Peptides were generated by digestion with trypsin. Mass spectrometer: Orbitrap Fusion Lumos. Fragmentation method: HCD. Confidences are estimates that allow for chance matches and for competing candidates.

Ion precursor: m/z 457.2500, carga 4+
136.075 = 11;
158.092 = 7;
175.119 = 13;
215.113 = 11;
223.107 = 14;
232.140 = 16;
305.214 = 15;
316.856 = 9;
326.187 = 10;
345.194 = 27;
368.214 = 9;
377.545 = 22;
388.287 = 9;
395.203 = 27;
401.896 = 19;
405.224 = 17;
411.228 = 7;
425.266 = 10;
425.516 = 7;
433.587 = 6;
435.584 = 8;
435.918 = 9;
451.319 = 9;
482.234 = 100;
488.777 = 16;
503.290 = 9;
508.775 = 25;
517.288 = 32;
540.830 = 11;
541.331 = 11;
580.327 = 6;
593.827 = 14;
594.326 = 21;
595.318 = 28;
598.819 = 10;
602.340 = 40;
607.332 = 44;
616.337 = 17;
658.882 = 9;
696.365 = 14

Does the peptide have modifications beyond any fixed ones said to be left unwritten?
Yes. To report: a TMTpro tag on the N-terminus.

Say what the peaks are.
175.119 = y1, 232.140 = y2, 395.203 = y3, 482.234 = y4, 595.318 = y5, 696.365 = y6, 488.777 = b5(2+), 326.187 = b5(3+), 517.288 = b6(2+), 345.194 = b6(3+), 377.545 = b7(3+), 616.337 = b8(2+), 411.228 = b8(3+), 158.092 = y1-NH3, 215.113 = y2-NH3, 508.775 = b6-NH3(2+), 607.332 = b8-H2O(2+), 136.075 = Y immonium, 305.214 = tag ion

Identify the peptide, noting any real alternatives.
(tmtpro)-RRTEEGPTLSYGR
Certainty: 99%
Other candidates: none

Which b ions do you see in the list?
b5, b6, b7 and b8.